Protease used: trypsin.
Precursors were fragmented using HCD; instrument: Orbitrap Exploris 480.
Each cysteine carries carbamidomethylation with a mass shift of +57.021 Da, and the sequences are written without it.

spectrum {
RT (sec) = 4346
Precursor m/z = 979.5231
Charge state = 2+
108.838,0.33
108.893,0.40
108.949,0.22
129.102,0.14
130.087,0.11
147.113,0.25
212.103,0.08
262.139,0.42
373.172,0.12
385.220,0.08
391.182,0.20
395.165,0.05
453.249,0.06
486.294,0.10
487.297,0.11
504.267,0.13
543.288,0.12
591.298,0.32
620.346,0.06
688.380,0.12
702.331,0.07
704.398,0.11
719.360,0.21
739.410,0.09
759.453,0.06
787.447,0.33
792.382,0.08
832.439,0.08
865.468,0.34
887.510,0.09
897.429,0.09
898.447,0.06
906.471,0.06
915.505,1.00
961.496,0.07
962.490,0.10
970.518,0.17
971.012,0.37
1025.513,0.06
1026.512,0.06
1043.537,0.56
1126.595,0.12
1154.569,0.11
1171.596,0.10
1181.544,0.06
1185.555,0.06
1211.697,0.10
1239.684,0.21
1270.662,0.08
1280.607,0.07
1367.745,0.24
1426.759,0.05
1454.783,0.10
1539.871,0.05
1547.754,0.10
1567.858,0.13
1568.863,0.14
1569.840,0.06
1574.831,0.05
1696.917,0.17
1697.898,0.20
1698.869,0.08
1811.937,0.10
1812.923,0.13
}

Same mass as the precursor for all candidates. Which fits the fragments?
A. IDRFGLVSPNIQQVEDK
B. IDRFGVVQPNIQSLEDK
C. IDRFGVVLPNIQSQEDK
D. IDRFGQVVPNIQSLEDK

Select B (IDRFGVVQPNIQSLEDK). Per candidate, the matched b and y ions number 10 for A, 25 for B, 14 for C and 21 for D.

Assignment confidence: confident
Fragment ions: 129.102 (y1-H2O); 130.087 (y1-NH3); 147.113 (y1); 212.103 (internal PN); 262.139 (y2); 373.172 (y3-H2O); 385.220 (b3); 391.182 (y3); 453.249 (internal QPNI); 504.267 (y4); 591.298 (y5); 620.346 (b11^2); 688.380 (b6); 702.331 (y6-NH3); 719.360 (y6); 759.453 (a7); 787.447 (b7); 832.439 (y7); 865.468 (y15^2); 887.510 (a8); 906.471 (b16^2); 915.505 (b8); 970.518 (precursor-H2O^2); 971.012 (precursor-NH3^2); 1026.512 (y9-NH3); 1043.537 (y9); 1126.595 (b10); 1154.569 (y10-NH3); 1171.596 (y10); 1211.697 (a11); 1239.684 (b11); 1270.662 (y11); 1367.745 (b12); 1426.759 (y13); 1454.783 (b13); 1539.871 (a14); 1567.858 (b14); 1568.863 (b14 M+1); 1696.917 (b15); 1811.937 (b16)